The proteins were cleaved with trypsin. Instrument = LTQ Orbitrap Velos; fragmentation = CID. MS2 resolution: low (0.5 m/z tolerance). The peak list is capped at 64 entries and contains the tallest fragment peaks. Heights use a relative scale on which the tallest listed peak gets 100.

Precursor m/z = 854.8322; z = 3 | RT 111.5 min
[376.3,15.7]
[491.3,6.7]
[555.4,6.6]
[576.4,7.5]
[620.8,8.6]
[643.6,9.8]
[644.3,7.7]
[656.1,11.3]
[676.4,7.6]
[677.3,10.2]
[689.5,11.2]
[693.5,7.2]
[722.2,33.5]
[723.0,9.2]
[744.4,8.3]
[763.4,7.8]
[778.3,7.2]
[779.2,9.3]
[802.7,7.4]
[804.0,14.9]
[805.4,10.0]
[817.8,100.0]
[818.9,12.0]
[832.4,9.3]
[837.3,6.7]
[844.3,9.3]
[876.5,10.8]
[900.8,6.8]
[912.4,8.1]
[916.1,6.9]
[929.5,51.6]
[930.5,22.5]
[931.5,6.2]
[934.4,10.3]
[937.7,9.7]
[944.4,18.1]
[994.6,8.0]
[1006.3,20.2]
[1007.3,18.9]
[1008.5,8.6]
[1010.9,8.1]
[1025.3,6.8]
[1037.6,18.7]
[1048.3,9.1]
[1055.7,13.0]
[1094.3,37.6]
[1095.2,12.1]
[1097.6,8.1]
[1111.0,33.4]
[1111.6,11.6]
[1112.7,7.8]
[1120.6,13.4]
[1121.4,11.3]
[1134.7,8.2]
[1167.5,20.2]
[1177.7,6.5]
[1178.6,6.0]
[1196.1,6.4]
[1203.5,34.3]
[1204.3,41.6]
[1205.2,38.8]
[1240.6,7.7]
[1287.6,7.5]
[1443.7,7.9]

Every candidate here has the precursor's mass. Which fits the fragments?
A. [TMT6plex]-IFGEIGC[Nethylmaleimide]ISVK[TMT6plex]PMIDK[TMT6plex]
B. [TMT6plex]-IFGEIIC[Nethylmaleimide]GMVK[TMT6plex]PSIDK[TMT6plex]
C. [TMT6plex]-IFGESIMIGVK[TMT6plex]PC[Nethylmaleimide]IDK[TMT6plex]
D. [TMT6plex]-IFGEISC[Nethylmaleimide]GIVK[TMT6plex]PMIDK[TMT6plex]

It's C: [TMT6plex]-IFGESIMIGVK[TMT6plex]PC[Nethylmaleimide]IDK[TMT6plex].

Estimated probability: 0.99
Fragment matches:
- 376.3: y1
- 491.3: y2
- 676.4: b4
- 693.5: y7²⁺
- 722.2: y8²⁺
- 763.4: b5
- 817.8: b11²⁺
- 832.4: y4
- 844.3: y10²⁺
- 876.5: b6
- 900.8: y11²⁺
- 912.4: y5-NH3
- 929.5: y5
- 930.5: y5 iso1
- 944.4: y12²⁺
- 1037.6: y14²⁺
- 1094.3: b15²⁺
- 1111.0: y15²⁺
- 1120.6: b8
- 1121.4: b8 iso1
- 1177.7: b9
- 1178.6: b9 iso1